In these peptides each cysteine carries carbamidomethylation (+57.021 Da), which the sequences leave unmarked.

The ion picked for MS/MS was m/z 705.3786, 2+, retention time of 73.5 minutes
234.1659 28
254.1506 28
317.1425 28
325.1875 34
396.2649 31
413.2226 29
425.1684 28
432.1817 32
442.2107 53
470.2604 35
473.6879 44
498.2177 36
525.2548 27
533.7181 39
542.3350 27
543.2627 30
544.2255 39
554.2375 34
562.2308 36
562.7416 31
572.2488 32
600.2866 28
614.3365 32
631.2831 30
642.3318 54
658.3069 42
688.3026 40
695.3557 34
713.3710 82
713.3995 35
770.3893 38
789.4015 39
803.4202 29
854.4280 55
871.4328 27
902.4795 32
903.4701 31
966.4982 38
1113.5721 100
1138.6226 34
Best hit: IFPALCTVAGTIF (prob. 75%)
Interpreted peaks:
234.1659 28 ?
254.1506 28 ?
317.1425 28 ?
325.1875 34 ?
396.2649 31 ?
413.2226 29 ?
425.1684 28 ?
432.1817 32 ?
442.2107 53 ?
470.2604 35 ?
473.6879 44 ?
498.2177 36 ?
525.2548 27 ?
533.7181 39 ?
542.3350 27 b5+
543.2627 30 ?
544.2255 39 ?
554.2375 34 ?
562.2308 36 ?
562.7416 31 ?
572.2488 32 ?
600.2866 28 ?
614.3365 32 ?
631.2831 30 ?
642.3318 54 ?
658.3069 42 ?
688.3026 40 ?
695.3557 34 ?
713.3710 82 ?
713.3995 35 ?
770.3893 38 ?
789.4015 39 ?
803.4202 29 b7+
854.4280 55 ?
871.4328 27 ?
902.4795 32 b8+
903.4701 31 ?
966.4982 38 ?
1113.5721 100 b11-H2O+
1138.6226 34 ?

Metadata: Organism of origin: Homo sapiens. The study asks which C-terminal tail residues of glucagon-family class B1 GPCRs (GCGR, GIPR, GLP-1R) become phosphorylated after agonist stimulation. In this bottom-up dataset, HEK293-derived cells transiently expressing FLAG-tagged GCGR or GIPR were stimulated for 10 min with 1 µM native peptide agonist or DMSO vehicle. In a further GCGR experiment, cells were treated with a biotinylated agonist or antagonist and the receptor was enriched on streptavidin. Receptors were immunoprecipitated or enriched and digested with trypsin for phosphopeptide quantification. Digestion was done with trypsin.